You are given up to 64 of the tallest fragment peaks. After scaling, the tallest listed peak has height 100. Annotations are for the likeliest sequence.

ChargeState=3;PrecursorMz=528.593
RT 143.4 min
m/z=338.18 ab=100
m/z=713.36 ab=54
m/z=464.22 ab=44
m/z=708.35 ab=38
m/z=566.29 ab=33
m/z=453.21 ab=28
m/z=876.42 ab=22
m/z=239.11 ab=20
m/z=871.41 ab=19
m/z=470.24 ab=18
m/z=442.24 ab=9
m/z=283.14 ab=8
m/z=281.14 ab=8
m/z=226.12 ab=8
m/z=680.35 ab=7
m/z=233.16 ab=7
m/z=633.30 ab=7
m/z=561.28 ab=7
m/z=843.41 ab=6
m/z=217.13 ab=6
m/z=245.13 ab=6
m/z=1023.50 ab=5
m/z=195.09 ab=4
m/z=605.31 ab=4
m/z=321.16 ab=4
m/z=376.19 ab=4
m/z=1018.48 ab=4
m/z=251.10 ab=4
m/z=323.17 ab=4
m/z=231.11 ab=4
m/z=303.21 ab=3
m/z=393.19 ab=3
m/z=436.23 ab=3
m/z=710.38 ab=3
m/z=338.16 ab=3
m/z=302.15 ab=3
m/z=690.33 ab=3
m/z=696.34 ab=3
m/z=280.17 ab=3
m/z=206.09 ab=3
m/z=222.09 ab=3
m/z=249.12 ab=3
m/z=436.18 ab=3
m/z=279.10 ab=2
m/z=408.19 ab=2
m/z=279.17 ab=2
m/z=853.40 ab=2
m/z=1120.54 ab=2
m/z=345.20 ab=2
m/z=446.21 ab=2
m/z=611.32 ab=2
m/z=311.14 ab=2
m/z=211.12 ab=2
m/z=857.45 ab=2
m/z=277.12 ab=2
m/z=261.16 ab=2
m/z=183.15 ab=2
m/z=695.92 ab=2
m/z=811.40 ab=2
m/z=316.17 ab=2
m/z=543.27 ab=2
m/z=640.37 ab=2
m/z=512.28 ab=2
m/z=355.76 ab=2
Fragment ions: 211.12 [a2], 217.13 [internal-PF-28], 226.12 [internal-PGA], 233.16 [internal-FL-28], 239.11 [b2], 245.13 [internal-PF], 251.10 [internal-DY-28], 261.16 [internal-FL], 279.10 [internal-DY], 281.14 [b6(2+)], 283.14 [internal-FY-28], 311.14 [internal-FY], 316.17 [internal-APF], 321.16 [y2-17], 323.17 [internal-PGAP], 338.18 [y2], 376.19 [internal-FLD], 393.19 [b4], 408.19 [internal-PFY], 436.18 [y3-17], 436.23 [a5], 446.21 [b5-18], 453.21 [y3], 464.22 [b5], 470.24 [internal-PGAPF], 543.27 [b6-18], 561.28 [b6], 566.29 [y4], 633.30 [internal-PGAPFY], 680.35 [a7], 690.33 [b7-18], 696.34 [y5-17], 708.35 [b7], 713.36 [y5], 843.41 [a8], 853.40 [b8-18], 871.41 [b8], 876.42 [y6], 1018.48 [b9], 1023.50 [y7], 1120.54 [y8]
Peptide: THPGAPFYFLDYR (confidence 99%)
Modified residues: none
Molecular formula: C77H102N18O19
Calculated monoisotopic mass: 1582.7569 Da
Matched intensity: 89%
Organism: Chlorobaculum tepidum
Precursor neutral mass: 1582.757 Da
Stretches of unproven order: T1-H2, P3-G4, Y12-R13

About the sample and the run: Derived from Chlorobaculum tepidum TLS. Sample details: material: whole cell lysate; time: 40 hours post incubation. Proteins were digested with trypsin. Fragmentation | HCD.